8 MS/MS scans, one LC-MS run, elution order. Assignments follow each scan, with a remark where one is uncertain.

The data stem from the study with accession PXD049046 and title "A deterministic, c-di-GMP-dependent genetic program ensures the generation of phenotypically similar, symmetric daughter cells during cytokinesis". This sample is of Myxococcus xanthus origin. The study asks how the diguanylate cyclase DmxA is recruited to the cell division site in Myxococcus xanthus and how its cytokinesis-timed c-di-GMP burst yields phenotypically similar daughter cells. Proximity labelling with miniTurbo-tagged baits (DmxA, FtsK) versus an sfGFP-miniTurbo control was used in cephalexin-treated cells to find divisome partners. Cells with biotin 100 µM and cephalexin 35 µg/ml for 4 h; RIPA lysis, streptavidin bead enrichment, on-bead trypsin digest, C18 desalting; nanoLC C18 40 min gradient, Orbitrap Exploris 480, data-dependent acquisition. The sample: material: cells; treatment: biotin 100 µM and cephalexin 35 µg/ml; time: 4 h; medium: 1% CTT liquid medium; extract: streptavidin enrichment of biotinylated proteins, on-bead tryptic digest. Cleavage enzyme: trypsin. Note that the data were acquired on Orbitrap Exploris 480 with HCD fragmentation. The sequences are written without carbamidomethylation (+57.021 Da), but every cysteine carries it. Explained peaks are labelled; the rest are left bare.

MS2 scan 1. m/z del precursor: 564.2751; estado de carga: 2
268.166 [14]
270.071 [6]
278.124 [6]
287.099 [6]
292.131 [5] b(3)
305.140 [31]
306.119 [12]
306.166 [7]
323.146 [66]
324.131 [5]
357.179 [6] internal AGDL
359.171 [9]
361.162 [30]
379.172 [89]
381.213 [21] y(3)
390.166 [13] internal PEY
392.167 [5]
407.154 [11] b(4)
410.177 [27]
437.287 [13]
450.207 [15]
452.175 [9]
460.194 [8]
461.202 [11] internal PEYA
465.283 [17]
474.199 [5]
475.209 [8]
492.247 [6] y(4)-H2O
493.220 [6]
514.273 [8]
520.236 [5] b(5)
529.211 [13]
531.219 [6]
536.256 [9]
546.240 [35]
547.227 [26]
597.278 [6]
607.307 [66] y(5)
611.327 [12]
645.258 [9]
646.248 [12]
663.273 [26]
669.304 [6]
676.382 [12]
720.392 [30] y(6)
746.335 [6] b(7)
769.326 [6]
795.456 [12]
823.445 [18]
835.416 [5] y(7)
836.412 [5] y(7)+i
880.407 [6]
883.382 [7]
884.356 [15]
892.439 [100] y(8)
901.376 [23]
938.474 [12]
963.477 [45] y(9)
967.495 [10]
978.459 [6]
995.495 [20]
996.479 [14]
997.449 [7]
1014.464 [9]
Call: YAGDLPEYAK as its M+1 isotope 99%
Modifications: none | Residues the ladder does not order: P6-E7, Y8-K10

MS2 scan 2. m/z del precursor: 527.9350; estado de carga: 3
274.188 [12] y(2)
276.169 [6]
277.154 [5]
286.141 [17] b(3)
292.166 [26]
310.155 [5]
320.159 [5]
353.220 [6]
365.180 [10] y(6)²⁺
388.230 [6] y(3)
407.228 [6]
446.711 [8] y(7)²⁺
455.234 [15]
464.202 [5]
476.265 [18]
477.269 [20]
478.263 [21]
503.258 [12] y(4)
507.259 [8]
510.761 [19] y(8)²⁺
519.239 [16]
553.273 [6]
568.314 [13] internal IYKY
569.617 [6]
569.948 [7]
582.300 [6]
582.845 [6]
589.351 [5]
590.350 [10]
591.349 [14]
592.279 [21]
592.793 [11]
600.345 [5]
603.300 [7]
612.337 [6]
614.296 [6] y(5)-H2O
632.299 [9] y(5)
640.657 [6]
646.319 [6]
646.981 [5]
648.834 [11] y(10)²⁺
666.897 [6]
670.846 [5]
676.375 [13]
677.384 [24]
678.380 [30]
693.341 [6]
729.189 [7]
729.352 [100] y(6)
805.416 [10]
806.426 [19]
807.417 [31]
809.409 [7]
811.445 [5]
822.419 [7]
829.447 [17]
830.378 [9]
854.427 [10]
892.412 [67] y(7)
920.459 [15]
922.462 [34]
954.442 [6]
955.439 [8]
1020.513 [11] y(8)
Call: GDIIYKYPEN(+0.98)NVR 90%; alternatively GDIIYKYPENN(+0.98)VR 10%
Modifications: deamidation on N10 | Residues the ladder does not order: G1-I3, I4-Y5, V12-R13

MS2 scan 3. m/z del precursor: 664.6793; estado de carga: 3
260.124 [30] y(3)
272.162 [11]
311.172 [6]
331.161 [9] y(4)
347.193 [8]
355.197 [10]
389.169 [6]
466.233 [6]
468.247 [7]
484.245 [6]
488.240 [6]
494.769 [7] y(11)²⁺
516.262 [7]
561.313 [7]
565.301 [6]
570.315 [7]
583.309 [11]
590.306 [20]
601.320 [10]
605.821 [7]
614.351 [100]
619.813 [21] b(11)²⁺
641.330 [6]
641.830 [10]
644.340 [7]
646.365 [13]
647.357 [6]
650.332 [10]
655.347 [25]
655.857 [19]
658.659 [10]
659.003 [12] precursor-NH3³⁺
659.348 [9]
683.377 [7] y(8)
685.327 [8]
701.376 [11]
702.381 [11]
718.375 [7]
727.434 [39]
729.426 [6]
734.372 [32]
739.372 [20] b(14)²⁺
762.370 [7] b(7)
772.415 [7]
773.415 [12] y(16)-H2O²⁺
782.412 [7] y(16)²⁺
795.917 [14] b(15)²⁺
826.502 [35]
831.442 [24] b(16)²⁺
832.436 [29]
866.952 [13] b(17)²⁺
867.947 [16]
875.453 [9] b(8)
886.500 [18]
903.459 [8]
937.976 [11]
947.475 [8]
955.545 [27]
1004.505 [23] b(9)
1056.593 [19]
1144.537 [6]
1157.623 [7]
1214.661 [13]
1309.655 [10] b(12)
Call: KDGQYGLIEPHAPAIAAT(-18.01)GT 45%; alternatively KDGQYGLIEPHAPAIAATGT(-18.01) 45%

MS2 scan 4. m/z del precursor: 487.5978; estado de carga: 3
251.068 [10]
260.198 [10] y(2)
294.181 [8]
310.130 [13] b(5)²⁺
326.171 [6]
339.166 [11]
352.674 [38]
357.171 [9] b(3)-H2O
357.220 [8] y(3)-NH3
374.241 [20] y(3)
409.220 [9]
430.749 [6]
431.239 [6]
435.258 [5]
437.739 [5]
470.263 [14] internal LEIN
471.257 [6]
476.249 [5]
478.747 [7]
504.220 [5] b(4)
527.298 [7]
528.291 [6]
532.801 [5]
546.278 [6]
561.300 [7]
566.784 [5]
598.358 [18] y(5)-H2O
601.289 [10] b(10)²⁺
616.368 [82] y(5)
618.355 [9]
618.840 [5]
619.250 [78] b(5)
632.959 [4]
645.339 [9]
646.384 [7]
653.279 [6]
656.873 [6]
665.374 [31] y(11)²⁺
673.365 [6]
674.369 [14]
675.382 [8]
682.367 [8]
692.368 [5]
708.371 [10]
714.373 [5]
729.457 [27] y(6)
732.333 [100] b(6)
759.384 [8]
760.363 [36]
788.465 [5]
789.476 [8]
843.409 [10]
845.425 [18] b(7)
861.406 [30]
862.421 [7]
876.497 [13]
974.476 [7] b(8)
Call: MSREDLLEINLK 99%
Modifications: none | Protein's organism: Myxococcus xanthus | Residues the ladder does not order: S2-E4, L11-K12

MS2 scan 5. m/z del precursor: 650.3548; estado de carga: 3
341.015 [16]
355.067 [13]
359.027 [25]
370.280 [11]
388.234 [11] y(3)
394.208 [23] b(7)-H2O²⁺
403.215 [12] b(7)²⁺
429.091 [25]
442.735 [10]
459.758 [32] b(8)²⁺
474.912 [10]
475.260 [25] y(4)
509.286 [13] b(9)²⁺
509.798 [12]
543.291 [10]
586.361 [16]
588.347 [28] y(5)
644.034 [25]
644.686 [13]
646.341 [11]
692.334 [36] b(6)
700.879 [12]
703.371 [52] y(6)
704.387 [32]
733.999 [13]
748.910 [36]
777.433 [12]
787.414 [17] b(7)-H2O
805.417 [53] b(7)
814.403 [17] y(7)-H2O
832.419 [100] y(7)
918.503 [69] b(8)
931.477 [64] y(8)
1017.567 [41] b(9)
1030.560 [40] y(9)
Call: HPEVQTLLVVEDLSNVR as its M+1 isotope 99%
Modifications: none | Protein's organism: Myxococcus xanthus | Residues the ladder does not order: H1-T6, N15-R17

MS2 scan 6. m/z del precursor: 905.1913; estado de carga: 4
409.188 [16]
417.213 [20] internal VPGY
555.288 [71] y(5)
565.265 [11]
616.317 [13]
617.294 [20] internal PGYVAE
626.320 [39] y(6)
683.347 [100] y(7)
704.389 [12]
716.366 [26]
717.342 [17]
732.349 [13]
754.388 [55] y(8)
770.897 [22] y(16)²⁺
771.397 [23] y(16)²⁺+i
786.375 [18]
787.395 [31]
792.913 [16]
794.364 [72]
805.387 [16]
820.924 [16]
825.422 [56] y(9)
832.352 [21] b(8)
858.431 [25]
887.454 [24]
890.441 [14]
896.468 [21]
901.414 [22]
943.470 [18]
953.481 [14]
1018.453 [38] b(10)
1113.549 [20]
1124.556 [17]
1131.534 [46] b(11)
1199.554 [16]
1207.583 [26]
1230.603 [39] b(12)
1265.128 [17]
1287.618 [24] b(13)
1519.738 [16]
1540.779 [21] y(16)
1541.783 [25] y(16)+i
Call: LGAEQM(+15.99)ADSVLVGDNAYEVVPGYVAEVAAGAPRPEG 90%
Modifications: oxidation on M6 | Residues the ladder does not order: L1-D8, S9-V10, D14-V20, P21-V27, P32-G36

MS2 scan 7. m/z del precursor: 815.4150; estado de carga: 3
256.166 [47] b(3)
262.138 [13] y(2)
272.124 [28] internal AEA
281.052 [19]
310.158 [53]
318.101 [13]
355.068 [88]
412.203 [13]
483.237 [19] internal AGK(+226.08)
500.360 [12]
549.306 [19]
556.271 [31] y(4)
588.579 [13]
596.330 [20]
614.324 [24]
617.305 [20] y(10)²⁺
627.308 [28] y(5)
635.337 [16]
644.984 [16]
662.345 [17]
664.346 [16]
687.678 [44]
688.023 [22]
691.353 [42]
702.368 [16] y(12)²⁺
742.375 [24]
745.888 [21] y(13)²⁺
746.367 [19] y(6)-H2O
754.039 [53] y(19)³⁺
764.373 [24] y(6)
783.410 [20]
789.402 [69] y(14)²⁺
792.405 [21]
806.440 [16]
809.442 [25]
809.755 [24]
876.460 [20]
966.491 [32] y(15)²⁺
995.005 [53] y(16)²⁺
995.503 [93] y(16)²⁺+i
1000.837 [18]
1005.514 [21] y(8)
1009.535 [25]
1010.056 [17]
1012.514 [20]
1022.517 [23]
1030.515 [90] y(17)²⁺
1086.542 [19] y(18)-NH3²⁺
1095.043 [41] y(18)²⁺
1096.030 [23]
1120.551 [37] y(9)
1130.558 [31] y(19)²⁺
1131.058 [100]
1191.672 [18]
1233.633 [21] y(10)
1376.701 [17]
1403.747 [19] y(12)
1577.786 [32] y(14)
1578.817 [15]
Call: ALAEAGK(+226.08)SSGLLDLQHAFFDK 90%
Modifications: biotinylation on K7 | Protein's organism: Myxococcus xanthus | Residues the ladder does not order: A1-L2, G10-L11, L14-Q15, D20-K21

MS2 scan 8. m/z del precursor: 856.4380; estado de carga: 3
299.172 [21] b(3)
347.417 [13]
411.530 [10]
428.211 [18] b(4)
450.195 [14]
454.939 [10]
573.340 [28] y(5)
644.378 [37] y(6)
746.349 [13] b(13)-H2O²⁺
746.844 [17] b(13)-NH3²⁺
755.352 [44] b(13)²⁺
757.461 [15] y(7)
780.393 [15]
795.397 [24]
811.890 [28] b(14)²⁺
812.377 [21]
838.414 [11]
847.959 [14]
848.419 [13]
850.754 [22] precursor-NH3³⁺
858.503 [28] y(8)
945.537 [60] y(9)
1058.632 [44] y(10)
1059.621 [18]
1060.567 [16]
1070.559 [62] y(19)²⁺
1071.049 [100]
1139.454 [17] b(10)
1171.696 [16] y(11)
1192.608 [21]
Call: LANEPFSDQDEKLLSTIAGEVLR plus a sodium ion in place of a proton (+21.982 Da), site not determined 40%; alternatively other 60%